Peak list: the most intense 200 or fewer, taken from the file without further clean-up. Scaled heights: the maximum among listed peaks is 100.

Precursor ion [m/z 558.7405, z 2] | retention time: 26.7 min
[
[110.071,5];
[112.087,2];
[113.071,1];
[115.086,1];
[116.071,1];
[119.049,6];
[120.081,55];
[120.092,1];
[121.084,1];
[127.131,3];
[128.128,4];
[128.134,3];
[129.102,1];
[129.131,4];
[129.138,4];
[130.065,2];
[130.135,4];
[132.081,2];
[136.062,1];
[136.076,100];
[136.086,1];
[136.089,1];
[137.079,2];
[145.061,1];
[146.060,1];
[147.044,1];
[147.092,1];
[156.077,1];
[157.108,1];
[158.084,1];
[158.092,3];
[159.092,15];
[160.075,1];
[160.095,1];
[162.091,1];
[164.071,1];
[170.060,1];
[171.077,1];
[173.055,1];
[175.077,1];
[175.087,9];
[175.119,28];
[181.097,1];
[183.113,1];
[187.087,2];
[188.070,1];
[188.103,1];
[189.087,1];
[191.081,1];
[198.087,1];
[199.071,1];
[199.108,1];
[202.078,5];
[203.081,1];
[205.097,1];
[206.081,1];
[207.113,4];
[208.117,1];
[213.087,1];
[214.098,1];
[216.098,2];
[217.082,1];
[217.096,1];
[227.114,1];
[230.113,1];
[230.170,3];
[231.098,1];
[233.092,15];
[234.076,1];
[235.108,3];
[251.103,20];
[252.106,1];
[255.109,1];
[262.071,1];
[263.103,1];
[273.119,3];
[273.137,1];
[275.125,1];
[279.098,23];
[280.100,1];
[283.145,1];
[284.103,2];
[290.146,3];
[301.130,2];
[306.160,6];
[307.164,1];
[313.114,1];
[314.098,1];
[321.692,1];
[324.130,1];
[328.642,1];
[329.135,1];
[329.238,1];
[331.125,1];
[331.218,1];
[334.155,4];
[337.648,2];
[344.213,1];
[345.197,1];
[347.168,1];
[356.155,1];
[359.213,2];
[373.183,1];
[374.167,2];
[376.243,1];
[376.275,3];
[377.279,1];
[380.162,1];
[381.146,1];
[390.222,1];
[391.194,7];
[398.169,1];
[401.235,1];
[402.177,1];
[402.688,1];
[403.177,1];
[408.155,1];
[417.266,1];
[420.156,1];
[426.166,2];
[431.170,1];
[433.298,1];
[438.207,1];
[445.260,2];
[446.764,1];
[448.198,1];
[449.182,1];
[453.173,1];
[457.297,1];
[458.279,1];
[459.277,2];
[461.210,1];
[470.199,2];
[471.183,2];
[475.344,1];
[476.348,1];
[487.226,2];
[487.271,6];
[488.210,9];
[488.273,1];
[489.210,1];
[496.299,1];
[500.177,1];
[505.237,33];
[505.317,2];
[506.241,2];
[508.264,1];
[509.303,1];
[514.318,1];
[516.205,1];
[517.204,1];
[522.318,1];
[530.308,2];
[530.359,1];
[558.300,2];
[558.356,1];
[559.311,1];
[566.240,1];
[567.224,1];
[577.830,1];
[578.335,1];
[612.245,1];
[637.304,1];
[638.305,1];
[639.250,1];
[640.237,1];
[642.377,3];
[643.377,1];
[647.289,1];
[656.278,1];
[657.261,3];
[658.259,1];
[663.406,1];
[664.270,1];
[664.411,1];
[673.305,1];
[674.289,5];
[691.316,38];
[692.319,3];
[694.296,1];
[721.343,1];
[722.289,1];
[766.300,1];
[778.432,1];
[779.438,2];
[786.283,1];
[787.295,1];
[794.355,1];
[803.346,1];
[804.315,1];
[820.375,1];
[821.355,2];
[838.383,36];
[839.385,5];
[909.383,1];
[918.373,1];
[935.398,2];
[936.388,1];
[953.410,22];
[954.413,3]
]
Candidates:
- YDFWNTDR [0.99]
Modifications: none; Monoisotopic mass: 1115.4672 Da; Precursor mass error: -0.7 ppm; Intensity explained: 75%; Bond coverage: 7 of 7; Protein: Tetratricopeptide repeat protein (EU348_12335, A0A411DNQ3); Location: 773-780; Order not shown by the fragments: none
Peaks accounted for:
ion	m/z
imm(R-NH3)	112.087
imm(F)	120.081
imm(F) 13C	121.084
reporter	127.131
reporter	128.128
reporter	128.134
reporter	129.131
reporter	129.138
reporter	130.135
imm(Y)	136.076
imm(Y) 13C	137.079
y1-H2O+	157.108
y1-NH3+	158.092
imm(W)	159.092
imm(W) 13C	160.095
y1+	175.119
internal NT-CO	188.103
internal TD-CO	189.087
internal NT-H2O	198.087
internal TD-H2O	199.071
internal NT	216.098
internal TD	217.082
internal DF-CO	235.108
a2+	251.103
a2+ 13C	252.106
internal DF	263.103
y2-NH3+	273.119
internal WN-CO	273.137
b2+	279.098
b2+ 13C	280.100
y2+	290.146
internal WN	301.130
internal FW-CO	306.160
internal FW-CO 13C	307.164
internal NTD-H2O	313.114
internal NTD	331.125
internal FW	334.155
y5-NH3++	337.648
y3-H2O+	373.183
y3-NH3+	374.167
y3+	391.194
a3+	398.169
internal WNT	402.177
b3-H2O+	408.155
b3+	426.166
internal FWN	448.198
internal DFW	449.182
y4-H2O+	487.226
y4-NH3+	488.210
y4-NH3+ 13C	489.210
y4+	505.237
y4+ 13C	506.241
internal WNTD	517.204
b4+	612.245
y5-H2O+	673.305
y5-NH3+	674.289
y5+	691.316
y5+ 13C	692.319
y6-H2O+	820.375
y6-NH3+	821.355
y6+	838.383
y6+ 13C	839.385
y7-H2O+	935.398
y7-NH3+	936.388
y7+	953.410
y7+ 13C	954.413

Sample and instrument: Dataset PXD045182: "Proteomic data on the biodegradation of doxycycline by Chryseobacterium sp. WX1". The specimen is from Chryseobacterium sp. P567. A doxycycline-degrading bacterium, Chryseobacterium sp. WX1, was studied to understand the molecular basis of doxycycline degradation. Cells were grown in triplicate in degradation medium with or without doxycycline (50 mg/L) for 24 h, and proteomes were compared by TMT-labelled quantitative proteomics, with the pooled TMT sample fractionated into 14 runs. Sample conditions: strain: WX1; material: cells; time: 24 h; medium: doxycycline degradation medium. The proteins were cleaved with trypsin. Peptides were fragmented with HCD and the spectra were recorded on Orbitrap Exploris 480.